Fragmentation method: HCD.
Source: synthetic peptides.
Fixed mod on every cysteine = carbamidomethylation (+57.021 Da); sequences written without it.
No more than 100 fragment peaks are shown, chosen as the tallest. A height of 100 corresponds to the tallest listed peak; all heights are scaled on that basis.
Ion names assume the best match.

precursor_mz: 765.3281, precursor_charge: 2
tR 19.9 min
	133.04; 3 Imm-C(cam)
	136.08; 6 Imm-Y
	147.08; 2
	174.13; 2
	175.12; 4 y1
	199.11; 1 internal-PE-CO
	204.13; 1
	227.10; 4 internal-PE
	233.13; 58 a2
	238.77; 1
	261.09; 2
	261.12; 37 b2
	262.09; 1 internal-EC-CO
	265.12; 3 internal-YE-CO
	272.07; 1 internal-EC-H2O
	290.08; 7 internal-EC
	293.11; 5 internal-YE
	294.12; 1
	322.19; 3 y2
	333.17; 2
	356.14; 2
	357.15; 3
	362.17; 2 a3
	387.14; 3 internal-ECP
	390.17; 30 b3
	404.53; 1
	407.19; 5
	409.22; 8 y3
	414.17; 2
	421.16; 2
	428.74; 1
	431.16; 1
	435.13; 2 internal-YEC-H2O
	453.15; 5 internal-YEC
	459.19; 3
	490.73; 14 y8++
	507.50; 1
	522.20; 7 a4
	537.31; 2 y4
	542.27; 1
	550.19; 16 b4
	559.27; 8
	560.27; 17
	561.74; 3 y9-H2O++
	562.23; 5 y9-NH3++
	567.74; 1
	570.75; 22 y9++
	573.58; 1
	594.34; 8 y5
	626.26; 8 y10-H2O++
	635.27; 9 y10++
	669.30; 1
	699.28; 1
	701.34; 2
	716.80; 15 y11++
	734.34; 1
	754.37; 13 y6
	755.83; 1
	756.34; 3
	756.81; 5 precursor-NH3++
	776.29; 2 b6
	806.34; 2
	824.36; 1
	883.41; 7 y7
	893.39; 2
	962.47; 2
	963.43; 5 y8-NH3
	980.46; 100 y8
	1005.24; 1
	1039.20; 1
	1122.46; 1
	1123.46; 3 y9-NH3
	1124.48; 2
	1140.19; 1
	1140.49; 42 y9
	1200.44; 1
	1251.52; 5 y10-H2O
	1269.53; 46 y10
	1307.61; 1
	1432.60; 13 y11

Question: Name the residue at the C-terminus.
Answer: R, arginine.

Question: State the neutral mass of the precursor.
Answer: The calculation (m/z − 1.00728) × 2 returns 1528.642 Da.

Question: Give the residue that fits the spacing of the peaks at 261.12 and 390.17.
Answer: The peaks are 129.05 apart, matching glutamate (E) with residue mass 129.04.

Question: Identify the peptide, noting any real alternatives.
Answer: PYECPECGKSFR (99%)

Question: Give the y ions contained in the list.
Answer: y1, y2, y3, y4, y5, y6, y7, y8, y9, y10 and y11.

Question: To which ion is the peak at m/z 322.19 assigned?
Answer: m/z 322.19 is identified as y2, representing the last 2 residues (FR), charge 1+.

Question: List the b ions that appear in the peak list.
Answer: b2, b3, b4 and b6.